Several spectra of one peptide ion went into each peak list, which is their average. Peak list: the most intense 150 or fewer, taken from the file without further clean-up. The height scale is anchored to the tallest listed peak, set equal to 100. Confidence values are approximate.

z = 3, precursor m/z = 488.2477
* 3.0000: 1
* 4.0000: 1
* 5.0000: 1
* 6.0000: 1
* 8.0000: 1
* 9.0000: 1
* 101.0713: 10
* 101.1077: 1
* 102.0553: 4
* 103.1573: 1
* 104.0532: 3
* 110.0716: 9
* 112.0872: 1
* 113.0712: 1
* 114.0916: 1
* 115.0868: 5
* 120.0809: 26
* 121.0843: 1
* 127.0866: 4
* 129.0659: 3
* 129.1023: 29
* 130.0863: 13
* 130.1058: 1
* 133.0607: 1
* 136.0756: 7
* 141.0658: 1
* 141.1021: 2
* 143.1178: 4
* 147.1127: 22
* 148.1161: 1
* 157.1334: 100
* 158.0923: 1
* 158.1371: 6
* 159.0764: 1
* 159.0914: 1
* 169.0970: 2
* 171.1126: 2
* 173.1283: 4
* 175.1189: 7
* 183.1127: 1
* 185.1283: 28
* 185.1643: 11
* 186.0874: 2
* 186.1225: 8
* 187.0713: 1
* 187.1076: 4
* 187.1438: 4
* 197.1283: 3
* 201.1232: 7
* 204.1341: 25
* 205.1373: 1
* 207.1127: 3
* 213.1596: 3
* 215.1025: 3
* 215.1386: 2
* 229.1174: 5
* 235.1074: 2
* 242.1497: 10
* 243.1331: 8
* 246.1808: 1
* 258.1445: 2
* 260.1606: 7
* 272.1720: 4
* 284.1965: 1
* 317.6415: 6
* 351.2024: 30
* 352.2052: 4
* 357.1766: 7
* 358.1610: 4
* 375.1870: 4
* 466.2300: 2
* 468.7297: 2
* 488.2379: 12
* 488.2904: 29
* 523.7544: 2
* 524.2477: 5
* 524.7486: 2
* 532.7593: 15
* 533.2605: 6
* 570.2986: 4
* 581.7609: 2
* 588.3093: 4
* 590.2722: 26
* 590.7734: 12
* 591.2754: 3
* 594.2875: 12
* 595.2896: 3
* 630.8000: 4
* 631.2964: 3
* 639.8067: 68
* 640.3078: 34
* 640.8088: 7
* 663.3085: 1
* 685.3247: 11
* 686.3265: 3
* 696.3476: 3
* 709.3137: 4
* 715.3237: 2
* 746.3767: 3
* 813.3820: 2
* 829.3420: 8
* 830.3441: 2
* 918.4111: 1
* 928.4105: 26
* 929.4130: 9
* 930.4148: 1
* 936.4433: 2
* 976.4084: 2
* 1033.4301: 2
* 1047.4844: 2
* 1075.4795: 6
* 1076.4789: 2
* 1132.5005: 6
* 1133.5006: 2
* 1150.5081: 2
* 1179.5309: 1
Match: AIVDQARN(+0.98)GADFGK
Posterior probability: 99%
Modifications: deamidation on N8 | Chemical formula: C62H99N19O22 | Calculated monoisotopic mass: 1461.7212 Da | Matched intensity: 66% | Protein match: Chaperone SurA (surA, P0ABZ6) | Stretches of unproven order: A6-R7, G9-A10
Peaks accounted for: 147.1127 [y1] | 204.1341 [y2] | 351.2024 [y3] | 466.2300 [y4] | 594.2875 [y6] | 709.3137 [y7] | 936.4433 [y9] | 468.7297 [y9²⁺] | 532.7593 [y10²⁺] | 1179.5309 [y11] | 590.2722 [y11²⁺] | 639.8067 [y12²⁺] | 696.3476 [y13²⁺] | 185.1283 [b2] | 284.1965 [b3] | 129.1023 [y1-H2O] | 130.0863 [y1-NH3] | 186.1225 [y2-H2O] | 187.1076 [y2-NH3] | 1047.4844 [y10-NH3] | 523.7544 [y10-H2O²⁺] | 524.2477 [y10-NH3²⁺] | 581.7609 [y11-NH3²⁺] | 630.8000 [y12-H2O²⁺] | 157.1334 [a2] | 129.0659 [internal GA] | 159.0764 [internal AD-CO] | 185.1643 [internal IV-CO] | 187.0713 [internal AD] | 213.1596 [internal IV] | 215.1025 [internal VD] | 101.0713 [immonium Q] | 101.1077 [immonium K] | 112.0872 [immonium R-NH3] | 120.0809 [immonium F] | 121.0843 [immonium F isotope] | 130.1058 [y1-H2O isotope] | 148.1161 [y1 isotope] | 158.1371 [a2 isotope] | 205.1373 [y2 isotope] | 352.2052 [y3 isotope] | 524.7486 [y10-NH3²⁺ isotope] | 533.2605 [y10²⁺ isotope] | 590.7734 [y11²⁺ isotope] | 591.2754 [y11²⁺ 2nd isotope] | 595.2896 [y6 isotope] | 631.2964 [y12-H2O²⁺ isotope] | 640.3078 [y12²⁺ isotope] | 640.8088 [y12²⁺ 2nd isotope]

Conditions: Sample from Escherichia coli. Fragmentation type: HCD.